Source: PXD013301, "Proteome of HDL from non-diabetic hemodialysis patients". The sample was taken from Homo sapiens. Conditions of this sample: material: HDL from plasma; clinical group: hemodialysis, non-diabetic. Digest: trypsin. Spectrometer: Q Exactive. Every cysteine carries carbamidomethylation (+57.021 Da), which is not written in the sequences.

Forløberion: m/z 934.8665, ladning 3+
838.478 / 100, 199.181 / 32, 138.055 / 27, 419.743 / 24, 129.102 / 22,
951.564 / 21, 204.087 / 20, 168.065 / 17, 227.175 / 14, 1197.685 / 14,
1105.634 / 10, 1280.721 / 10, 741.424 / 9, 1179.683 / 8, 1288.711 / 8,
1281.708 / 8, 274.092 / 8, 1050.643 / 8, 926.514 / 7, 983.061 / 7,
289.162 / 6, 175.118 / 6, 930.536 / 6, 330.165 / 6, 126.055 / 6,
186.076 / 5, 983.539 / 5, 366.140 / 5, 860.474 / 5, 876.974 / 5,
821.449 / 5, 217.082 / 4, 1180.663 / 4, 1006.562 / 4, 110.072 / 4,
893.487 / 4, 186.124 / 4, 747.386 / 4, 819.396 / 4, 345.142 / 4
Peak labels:
* 175.118 = y1 +R
* 289.162 = y2 +N
* 741.424 = y6
* 838.478 = y7 +P
* 419.743 = y7^2
* 951.564 = y8 +I
* 1050.643 = y9 +V
* 1179.683 = y10 +E
* 1280.721 = y11 +T
* 1288.711 = y24^2
* 227.175 = b2 +LL
* 893.487 = b9
* 1006.562 = b10 +L
* 1105.634 = b11 +V
* 876.974 = b17^2
* 926.514 = b18^2 +V
* 983.061 = b19^2 +I
* 821.449 = y7-17
* 199.181 = a2
* 330.165 = int. TEV
* 110.072 = H immonium
Hits:
  LLSGGNTLHLVSTTKTEVIPPLIENR (90%)
Modified residues: none
Monoisotopic mass: 2801.5651 Da
Bond coverage: 12 of 25
Species: Homo sapiens
Neutral mass: 2801.578 Da
Stretches of unproven order: S3-H9, S12-K15, P21-E24